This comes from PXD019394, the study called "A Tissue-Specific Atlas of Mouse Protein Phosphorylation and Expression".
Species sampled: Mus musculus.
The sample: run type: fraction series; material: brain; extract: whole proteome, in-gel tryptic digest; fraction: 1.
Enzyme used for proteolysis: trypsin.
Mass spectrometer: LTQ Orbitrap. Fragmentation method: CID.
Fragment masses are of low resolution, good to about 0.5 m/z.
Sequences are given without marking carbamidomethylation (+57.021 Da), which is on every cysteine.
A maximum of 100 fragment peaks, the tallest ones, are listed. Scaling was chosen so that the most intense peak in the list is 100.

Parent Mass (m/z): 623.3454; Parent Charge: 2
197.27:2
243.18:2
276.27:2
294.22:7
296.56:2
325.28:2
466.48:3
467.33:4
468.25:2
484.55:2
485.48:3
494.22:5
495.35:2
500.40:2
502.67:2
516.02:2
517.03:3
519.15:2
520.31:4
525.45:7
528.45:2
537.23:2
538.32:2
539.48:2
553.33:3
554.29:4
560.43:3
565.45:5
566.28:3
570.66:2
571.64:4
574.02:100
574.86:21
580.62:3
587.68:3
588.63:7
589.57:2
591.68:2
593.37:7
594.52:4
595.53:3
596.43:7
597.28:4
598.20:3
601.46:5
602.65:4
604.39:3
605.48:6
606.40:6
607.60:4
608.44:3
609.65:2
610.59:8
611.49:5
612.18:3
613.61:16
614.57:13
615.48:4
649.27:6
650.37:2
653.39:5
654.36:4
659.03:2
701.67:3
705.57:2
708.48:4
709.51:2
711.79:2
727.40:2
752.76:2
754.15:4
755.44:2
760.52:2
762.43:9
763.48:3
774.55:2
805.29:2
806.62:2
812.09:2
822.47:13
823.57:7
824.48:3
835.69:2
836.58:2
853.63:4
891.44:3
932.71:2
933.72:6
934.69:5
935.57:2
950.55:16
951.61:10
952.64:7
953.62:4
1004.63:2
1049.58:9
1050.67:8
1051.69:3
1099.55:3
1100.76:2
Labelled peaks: y2 at 294.22; y5 at 593.37; y6 at 708.48; y7 at 822.47; y8 at 950.55; y9 at 1049.58; y10^2 at 574.02; b5 at 538.32; b6 at 653.39; b8 at 853.63; b10 at 1099.55; b5-H2O at 520.31; y6 iso1 at 709.51; y7 iso1 at 823.57; y8 iso1 at 951.61
Interpretation: VPVQNDVTVFK
ID confidence: 99%
Modifications: none; Formula: C57H92N14O17; Cleavages seen: 9 of 10; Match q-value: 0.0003; Neutral mass: 1244.676 Da